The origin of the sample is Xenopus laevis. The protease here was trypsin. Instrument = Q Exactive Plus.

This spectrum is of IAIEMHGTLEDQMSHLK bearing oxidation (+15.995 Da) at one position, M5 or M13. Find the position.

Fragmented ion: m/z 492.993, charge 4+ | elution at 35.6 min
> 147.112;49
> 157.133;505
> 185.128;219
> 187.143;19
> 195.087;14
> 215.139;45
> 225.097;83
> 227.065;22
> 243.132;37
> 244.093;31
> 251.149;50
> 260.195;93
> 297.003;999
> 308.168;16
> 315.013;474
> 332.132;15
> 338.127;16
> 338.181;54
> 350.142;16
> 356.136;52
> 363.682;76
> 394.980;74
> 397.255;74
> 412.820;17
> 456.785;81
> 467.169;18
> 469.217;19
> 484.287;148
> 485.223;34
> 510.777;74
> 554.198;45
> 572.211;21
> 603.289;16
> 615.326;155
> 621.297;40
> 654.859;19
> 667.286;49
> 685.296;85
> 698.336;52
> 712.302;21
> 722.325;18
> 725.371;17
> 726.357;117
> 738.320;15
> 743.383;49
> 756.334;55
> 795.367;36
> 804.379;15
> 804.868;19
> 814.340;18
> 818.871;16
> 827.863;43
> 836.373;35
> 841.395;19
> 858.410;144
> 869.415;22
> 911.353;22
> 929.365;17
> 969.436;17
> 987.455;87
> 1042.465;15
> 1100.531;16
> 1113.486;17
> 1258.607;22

The modification is placed on M5, which gives IAIEM(ox)HGTLEDQMSHLK. Placement on M5 fits y5 at 615.326, y7 at 858.410 and y8 at 987.455; placement on M13 does not.

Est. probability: 0.99
Fragment ions: 147.11 [y1], 260.20 [y2], 397.26 [y3], 484.29 [y4], 615.33 [y5], 308.17 [y5^2+], 743.38 [y6], 858.41 [y7], 987.46 [y8], 1100.53 [y9], 1258.61 [y11], 698.34 [y12^2+], 836.37 [y14^2+], 185.13 [b2], 869.42 [b8], 725.37 [y6-H2O], 726.36 [y6-NH3], 363.68 [y6-NH3^2+], 969.44 [y8-H2O], 485.22 [y8-H2O^2+], 621.30 [y11-NH3^2+], 804.38 [y14-CH4SO^2+], 827.86 [y14-NH3^2+], 157.13 [a2], 187.14 [internal-TL-CO], 195.09 [internal-HG], 215.14 [internal-TL], 225.10 [internal-SH], 243.13 [internal-IE], 244.09 [internal-DQ], 251.15 [internal-HL], 338.13 [internal-MSH-H2O], 338.18 [internal-SHL], 356.14 [internal-MSH], 469.22 [internal-MSHL]